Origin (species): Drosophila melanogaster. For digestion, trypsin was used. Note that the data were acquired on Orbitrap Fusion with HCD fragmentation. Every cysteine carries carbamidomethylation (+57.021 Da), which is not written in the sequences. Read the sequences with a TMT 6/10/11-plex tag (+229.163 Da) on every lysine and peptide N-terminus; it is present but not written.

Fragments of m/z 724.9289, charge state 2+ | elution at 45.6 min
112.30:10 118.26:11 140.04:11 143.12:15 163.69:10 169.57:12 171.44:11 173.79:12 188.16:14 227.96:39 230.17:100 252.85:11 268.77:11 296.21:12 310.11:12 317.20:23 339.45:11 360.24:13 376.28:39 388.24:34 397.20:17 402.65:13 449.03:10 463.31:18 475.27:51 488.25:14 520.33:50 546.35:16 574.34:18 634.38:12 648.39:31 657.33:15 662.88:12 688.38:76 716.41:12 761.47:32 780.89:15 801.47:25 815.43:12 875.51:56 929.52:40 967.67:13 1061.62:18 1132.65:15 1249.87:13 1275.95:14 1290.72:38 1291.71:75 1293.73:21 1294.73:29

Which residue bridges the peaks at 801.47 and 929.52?
The residue mass of glutamine (Q) is 128.06, which matches the gap of 128.05.

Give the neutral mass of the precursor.
The m/z less the proton mass (1.00728), all multiplied by 2, is 1447.843 Da.

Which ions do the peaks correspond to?
cleaved tag 230.17, b1 317.20, a2 360.24, y1 376.28, b2 388.24, y2 463.31, b3 475.27, y3 520.33, a4 546.35, b4 574.34, y4 648.39, b5 688.38, prec-NH3^2+ 716.41, y5 761.47, b6 801.47, y6 875.51, b7 929.52, y8 1061.62, y9 1132.65

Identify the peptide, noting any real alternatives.
SASVNLQGSK (99%)

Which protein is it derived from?
Protein nessun dorma (nesd, Q9VIP0), residues 504 to 513.

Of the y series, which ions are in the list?
y1, y2, y3, y4, y5, y6, y8 and y9.